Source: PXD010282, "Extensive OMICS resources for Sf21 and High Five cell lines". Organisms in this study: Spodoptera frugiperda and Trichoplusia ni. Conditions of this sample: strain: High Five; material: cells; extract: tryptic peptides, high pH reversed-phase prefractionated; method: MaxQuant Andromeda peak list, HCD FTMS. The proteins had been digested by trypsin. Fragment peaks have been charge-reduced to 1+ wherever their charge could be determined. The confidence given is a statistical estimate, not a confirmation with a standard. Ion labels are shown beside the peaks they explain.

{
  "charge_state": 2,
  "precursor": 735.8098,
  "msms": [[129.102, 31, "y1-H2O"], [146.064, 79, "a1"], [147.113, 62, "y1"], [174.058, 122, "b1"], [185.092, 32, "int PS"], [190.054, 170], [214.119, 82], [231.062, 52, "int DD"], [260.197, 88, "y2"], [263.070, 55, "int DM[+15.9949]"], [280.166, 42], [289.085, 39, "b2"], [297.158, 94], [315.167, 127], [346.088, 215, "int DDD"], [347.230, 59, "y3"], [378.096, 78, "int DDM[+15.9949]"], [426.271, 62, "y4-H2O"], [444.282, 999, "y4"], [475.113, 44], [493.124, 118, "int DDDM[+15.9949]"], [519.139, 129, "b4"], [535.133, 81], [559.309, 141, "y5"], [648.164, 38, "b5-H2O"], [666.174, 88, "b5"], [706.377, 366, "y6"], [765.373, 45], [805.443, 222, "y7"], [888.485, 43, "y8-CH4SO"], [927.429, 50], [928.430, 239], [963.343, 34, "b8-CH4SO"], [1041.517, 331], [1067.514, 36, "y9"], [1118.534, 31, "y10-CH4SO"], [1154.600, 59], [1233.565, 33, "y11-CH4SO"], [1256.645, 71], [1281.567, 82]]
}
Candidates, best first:
#1 [+42.0106]-MDDDM[+15.9949]VFDPSLK (strong, 85%)
#2 [+42.0106]-M[+15.9949]DDDMVFDPSLK (very weak, 10%)
Formula: C62H95N13O24S2; Monoisotopic mass: 1469.6054 Da; Precursor error: -0.3 ppm; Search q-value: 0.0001; Residues the ladder does not order: none